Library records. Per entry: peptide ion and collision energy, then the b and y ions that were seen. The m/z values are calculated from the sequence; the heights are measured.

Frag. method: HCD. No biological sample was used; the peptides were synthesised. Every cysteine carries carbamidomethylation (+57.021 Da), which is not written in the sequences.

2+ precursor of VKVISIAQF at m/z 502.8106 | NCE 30
166.086 100 y1
228.171 27 b2
294.145 38 y2
327.239 26 b3
356.242 9 b7++
365.182 16 y3
440.323 23 b4
527.355 18 b5
640.439 37 b6
711.476 39 b7
839.535 22 b8

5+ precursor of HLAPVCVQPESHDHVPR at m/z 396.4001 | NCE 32
175.119 18 y1
251.150 51 b2
254.653 5 y4++
272.172 56 y2
312.167 2 y5++
322.187 100 b3
358.509 7 y9+++
371.240 17 y3
380.696 14 y6++
419.240 17 b4
424.212 24 y7++
488.733 9 y8++
508.299 50 y4
518.309 20 b5
537.260 46 y9++
623.326 21 y5
678.339 3 b6
760.385 9 y6
847.417 12 y7
976.460 6 y8
1073.512 3 y9

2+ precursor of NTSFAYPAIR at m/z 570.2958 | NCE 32
175.119 12 y1
216.098 54 b2
288.203 2 y2
303.130 4 b3
310.182 2 y5++
359.240 2 y3
456.293 65 y4
521.235 2 b5
619.356 52 y5
690.393 80 y6
837.462 67 y7
924.494 100 y8
1025.542 2 y9

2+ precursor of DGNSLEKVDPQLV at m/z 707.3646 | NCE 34
118.086 15 y1
173.056 19 b2
231.170 82 y2
287.099 35 b3
359.229 4 y3
374.131 39 b4
456.282 43 y4
479.727 12 b9++
487.215 11 b5
528.254 15 b10++
592.283 13 b11++
616.257 15 b6
621.340 2 y11++
648.825 12 b12++
649.851 1 y12++
744.352 8 b7
798.472 8 y7
843.421 41 b8
927.515 12 y8
958.448 100 b9
1040.599 7 y9
1055.500 10 b10
1127.631 4 y10
1183.559 39 b11

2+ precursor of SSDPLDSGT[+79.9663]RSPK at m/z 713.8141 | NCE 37
147.113 31 y1
175.071 23 b2
244.166 100 y2
290.098 33 b3
331.198 53 y3
387.151 41 b4
487.299 34 y4
569.269 65 y10++
615.262 16 b6
812.366 36 y7
927.393 26 y8
1137.530 14 y10

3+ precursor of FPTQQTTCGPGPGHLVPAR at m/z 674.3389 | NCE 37
175.119 34 y1
245.128 18 b2
343.209 100 y3
346.176 4 b3
346.714 19 y6++
423.751 18 y8++
442.277 40 y4
452.262 11 y9++
474.235 6 b4
500.788 27 y10++
529.299 26 y11++
555.361 49 y5
602.293 4 b5
609.314 13 y12++
659.838 9 y13++
692.420 15 y6
710.362 12 y14++
749.442 12 y7
774.391 3 y15++
846.494 41 y8
888.430 14 b17++
888.944 20 y17++
903.516 20 y9
1000.569 33 y10
1057.590 39 y11
1217.621 17 y12
1318.668 6 y13
1419.716 5 y14

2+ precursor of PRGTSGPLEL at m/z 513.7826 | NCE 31
132.102 20 y1
254.161 3 b2
261.145 7 y2
278.646 5 b6++
327.172 65 b7++
383.714 18 b8++
412.230 4 b4
448.235 16 b9++
471.281 3 y4
499.262 5 b5
556.284 100 b6
653.337 4 b7
766.421 94 b8
895.463 42 b9

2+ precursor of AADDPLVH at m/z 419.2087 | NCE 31
143.081 54 b2
156.077 100 y1
233.145 8 y4++
255.145 54 y2
258.108 11 b3
290.658 1 y5++
368.229 8 y3
373.135 3 b4
465.282 72 y4
580.309 13 y5
695.336 22 y6
766.373 8 y7

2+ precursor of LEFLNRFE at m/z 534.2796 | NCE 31
243.134 42 b2
390.202 7 b3
413.216 4 y6++
451.230 5 y3
565.273 33 y4
678.357 35 y5
825.425 100 y6
954.468 24 y7

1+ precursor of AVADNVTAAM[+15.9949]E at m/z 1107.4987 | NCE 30
295.096 100 y2
366.133 87 y3
471.220 50 b5
538.218 51 y5
570.288 78 b6
671.336 35 b7
742.373 48 b8
813.410 49 b9

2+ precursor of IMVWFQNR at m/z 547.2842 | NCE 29
175.119 4 y1
245.132 64 b2
289.162 3 y2
344.200 9 b3
375.688 5 y5++
417.220 10 y3
425.222 3 y6++
530.280 1 b4
564.289 54 y4
750.368 93 y5
849.437 100 y6
980.477 23 y7